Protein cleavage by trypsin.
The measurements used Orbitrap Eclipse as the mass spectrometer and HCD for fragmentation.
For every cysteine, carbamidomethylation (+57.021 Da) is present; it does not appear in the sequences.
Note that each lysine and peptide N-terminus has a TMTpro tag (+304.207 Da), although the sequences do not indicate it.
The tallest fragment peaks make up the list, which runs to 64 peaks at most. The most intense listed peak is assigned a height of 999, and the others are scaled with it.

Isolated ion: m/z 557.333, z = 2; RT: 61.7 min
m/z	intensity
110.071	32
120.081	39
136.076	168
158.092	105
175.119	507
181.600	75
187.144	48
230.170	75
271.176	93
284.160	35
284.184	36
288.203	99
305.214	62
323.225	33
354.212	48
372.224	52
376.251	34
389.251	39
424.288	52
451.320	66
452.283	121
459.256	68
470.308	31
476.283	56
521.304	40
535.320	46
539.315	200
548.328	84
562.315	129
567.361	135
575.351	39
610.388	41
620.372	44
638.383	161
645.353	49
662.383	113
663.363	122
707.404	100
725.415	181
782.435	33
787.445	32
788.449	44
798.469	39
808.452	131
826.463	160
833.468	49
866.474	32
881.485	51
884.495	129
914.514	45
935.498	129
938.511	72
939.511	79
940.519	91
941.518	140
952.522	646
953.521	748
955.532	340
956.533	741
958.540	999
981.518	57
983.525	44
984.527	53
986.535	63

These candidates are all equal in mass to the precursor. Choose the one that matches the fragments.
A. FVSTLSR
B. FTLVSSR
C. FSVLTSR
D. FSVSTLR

D: FSVSTLR. Matched b and y ion counts: 5 for A, 3 for B, 7 for C and 11 for D.

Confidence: 99%
Assignments: immonium F (120.081) | y1-NH3 (158.092) | y1 (175.119) | y2-NH3 (271.176) | y2 (288.203) | intact tag (305.214) | y3-NH3 (372.224) | y3 (389.251) | a1 (424.288) | b1 (452.283) | y4-NH3 (459.256) | y4 (476.283) | b2-H2O (521.304) | b2 (539.315) | p-H2O^2 (548.328) | y5 (575.351) | a3 (610.388) | b3-H2O (620.372) | b3 (638.383) | y6-NH3 (645.353) | y6 (662.383) | b4-H2O (707.404) | b4 (725.415) | a5 (798.469) | b5-H2O (808.452) | b5 (826.463)